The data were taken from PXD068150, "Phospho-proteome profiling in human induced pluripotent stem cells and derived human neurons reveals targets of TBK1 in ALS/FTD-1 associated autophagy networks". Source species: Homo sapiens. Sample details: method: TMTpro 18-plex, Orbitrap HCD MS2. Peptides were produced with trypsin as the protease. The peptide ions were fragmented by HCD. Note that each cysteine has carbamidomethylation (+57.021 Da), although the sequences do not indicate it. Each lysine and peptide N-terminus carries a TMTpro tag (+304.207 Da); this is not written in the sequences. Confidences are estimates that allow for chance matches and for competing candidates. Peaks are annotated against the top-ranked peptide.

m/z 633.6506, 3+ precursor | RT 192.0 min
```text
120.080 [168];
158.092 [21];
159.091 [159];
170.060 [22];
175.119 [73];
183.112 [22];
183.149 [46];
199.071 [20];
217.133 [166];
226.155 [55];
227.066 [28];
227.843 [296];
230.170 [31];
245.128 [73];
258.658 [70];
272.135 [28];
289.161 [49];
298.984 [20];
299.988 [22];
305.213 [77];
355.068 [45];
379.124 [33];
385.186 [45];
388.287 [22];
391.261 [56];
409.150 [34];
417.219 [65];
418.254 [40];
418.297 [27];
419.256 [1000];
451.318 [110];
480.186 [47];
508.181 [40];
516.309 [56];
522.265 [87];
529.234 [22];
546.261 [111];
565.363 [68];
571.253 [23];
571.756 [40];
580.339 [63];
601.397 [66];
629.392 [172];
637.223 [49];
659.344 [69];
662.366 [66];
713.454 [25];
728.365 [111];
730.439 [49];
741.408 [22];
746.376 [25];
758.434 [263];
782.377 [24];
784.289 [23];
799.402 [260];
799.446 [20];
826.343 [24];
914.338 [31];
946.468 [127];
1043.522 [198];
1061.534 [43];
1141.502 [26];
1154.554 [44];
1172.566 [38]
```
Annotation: F immonium at 120.080, y1-17 at 158.092, y1 at 175.119, int(PF-28) at 217.133, int(PF) at 245.128, y2-17 at 272.135, y2 at 289.161, intact tag at 305.213, a1 at 391.261, y3 at 417.219, b1 at 419.256, b2 at 516.309, y9-98(2+) at 522.265, y4-17 at 529.234, y4 at 546.261, y9(2+) at 571.253, a3 at 601.397, b3 at 629.392, y5 at 659.344, y6-98 at 728.365, a4 at 730.439, b4-17 at 741.408, b4 at 758.434, y7-98 at 799.402, y6 at 826.343, y8-98 at 946.468, y9-98 at 1043.522, y9 at 1141.502, y10-98 at 1172.566
Proposed peptide: NPLEPFAS[Phospho]LEQNR (99%)
Elemental formula: C74[13C]7H129N20[15N]2O28P | Calculated mass: 1897.9260 Da | Mass error: +2.1 ppm | Backbone bonds with an ion: 10 of 12 | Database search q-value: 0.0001 | Species: Homo sapiens | Precursor neutral mass: 1897.930 Da